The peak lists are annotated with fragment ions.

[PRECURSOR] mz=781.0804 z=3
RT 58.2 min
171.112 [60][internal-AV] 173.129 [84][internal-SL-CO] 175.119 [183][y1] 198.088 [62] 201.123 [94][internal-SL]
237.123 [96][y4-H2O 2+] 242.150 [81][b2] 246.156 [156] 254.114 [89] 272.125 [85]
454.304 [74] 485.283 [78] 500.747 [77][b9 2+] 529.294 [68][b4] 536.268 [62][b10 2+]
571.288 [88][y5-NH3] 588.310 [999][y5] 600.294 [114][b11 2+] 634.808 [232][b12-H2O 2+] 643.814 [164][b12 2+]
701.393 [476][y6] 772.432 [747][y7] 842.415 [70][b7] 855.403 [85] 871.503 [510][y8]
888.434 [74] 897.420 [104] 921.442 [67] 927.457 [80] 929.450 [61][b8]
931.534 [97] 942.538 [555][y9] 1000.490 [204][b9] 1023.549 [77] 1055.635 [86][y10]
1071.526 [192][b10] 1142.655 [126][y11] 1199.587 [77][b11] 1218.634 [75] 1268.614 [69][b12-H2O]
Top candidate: IQRMPSESAAQSLAVALPSQTR - 0.99
Elemental formula: C98H169N31O33S
Precursor mass error: -1.1 ppm
Intensity explained: 82%
Cleavages seen: 14 of 21
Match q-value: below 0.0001
Protein: Pleiotropic regulator 1 (Plrg1, Q922V4)
Location: 114-135
Species: Mus musculus
Observed mass: 2340.219 Da
Residues whose order the peaks leave open: I1-Q2, R3-M4, P5-E7, P18-T21

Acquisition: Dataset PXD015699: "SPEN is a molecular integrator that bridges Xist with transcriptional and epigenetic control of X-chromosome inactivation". Sample from Mus musculus. Recorded for this sample: material: nuclear extract; extract: GFP-trap immunoprecipitate. The digesting enzyme was trypsin. Spectra from Q Exactive HF-X, fragmentation method HCD.